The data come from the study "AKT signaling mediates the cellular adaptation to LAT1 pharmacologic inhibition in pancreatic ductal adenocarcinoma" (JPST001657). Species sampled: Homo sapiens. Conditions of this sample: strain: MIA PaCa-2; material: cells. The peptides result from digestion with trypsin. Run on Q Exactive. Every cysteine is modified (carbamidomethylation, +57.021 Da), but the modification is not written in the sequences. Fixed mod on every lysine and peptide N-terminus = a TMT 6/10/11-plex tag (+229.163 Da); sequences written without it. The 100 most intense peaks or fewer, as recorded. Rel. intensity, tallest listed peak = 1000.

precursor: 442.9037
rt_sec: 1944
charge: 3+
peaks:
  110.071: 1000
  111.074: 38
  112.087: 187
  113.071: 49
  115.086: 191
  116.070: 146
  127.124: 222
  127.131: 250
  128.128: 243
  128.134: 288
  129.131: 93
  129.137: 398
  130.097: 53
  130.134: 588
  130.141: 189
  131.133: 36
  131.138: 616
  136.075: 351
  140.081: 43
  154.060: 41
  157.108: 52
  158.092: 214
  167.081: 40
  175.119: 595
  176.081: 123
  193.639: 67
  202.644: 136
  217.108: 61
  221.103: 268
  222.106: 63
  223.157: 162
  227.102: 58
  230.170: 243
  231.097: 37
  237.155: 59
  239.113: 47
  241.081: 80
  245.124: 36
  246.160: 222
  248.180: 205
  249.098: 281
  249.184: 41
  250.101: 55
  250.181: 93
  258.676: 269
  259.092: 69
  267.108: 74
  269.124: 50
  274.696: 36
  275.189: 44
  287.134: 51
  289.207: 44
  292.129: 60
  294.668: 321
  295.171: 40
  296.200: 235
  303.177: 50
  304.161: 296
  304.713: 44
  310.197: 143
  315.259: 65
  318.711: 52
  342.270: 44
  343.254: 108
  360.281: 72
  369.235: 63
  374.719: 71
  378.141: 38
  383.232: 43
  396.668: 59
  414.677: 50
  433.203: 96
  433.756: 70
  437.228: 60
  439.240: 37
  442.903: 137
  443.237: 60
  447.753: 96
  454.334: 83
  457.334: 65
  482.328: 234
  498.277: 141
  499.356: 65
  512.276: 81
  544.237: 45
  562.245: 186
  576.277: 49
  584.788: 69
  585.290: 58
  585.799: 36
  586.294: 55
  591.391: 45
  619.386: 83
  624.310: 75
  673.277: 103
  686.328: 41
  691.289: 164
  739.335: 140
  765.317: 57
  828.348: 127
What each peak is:
- Imm-H, 110.071
- Imm-H isotope, 111.074
- Imm-R-NH3, 112.087
- reporter, 127.124
- reporter, 127.131
- reporter, 128.128
- reporter, 128.134
- reporter, 129.131
- reporter, 129.137
- reporter, 130.134
- reporter, 130.141
- reporter, 131.133
- reporter, 131.138
- y1-H2O, 157.108
- y1-NH3, 158.092
- y1, 175.119
- y3++, 217.108
- whole tag, 230.170
- internal EE-CO, 231.097
- internal HE-CO, 239.113
- internal EE-H2O, 241.081
- internal HE-H2O, 249.098
- internal HE-H2O isotope, 250.101
- b2++, 250.181
- internal EE, 259.092
- internal HE, 267.108
- y2-NH3, 287.134
- y2, 304.161
- b3-NH3++, 310.197
- a1, 315.259
- b3++, 318.711
- b1, 343.254
- b4-NH3++, 374.719
- b4++, 383.232
- y6++, 414.677
- y3, 433.203
- precursor-NH3+++, 437.228
- b5-NH3++, 439.240
- precursor+++, 442.903
- precursor+++ isotope, 443.237
- b5++, 447.753
- b2-NH3, 482.328
- b2, 499.356
- b6++, 512.276
- y4-H2O, 544.237
- y4, 562.245
- b3-NH3, 619.386
- y5-H2O, 673.277
- y5, 691.289
- y6, 828.348
Call: LRHEEEER
Est. probability: 99%
PTMs: only the fixed ones
Molecular formula: C52[13C]4H92N17[15N]O19
Calculated monoisotopic mass: 1325.6891 Da
Matched intensity: 64%
Cleavages seen: 7 of 7
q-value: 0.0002
From protein: GRB10-interacting GYF protein 2 (GIGYF2, Q6Y7W6)
Species: Homo sapiens
Measured neutral mass: 1325.689 Da